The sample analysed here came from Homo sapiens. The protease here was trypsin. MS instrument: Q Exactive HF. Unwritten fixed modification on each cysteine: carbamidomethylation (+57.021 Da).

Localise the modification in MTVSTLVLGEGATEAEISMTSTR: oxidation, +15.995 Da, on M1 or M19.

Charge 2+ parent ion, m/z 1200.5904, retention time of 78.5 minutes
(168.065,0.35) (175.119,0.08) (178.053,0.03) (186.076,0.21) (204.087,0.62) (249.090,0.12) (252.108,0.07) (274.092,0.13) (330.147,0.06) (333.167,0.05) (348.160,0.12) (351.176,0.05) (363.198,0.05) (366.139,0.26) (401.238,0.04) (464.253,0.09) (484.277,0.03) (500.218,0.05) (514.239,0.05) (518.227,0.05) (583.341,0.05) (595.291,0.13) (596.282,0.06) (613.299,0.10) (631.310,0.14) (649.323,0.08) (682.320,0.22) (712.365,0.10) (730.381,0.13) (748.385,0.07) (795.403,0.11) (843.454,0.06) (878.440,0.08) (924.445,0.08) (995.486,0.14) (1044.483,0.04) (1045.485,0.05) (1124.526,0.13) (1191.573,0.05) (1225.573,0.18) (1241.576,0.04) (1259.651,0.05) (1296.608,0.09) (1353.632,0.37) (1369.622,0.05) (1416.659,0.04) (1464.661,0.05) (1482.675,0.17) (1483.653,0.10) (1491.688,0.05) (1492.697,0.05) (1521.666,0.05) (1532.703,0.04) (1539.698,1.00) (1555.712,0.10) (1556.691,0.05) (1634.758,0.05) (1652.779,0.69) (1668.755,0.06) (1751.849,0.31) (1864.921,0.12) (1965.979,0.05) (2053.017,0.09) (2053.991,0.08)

The modification is placed on M1, which gives M(ox)TVSTLVLGEGATEAEISMTSTR. Checked against y13 at 1353.632, y15 at 1539.698 and y16 at 1652.779: M1 fits, no fit for M19.

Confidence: 99%
Fragment matches: 175.119 is y1, 249.090 is b2, 330.147 is b3-H2O, 348.160 is b3, 363.198 is y3, 401.238 is int. VSTL, 518.227 is b5-H2O, 595.291 is y5, 631.310 is b6-H2O, 649.323 is b6, 682.320 is y6, 730.381 is b7-H2O, 748.385 is b7, 795.403 is y7, 924.445 is y8, 995.486 is y9, 1124.526 is y10, 1191.573 is p-H2O 2+, 1225.573 is y11, 1296.608 is y12, 1353.632 is y13, 1464.661 is y14-H2O, 1482.675 is y14, 1539.698 is y15, 1634.758 is y16-H2O, 1652.779 is y16, 1751.849 is y17, 1864.921 is y18, 1965.979 is y19, 2053.017 is y20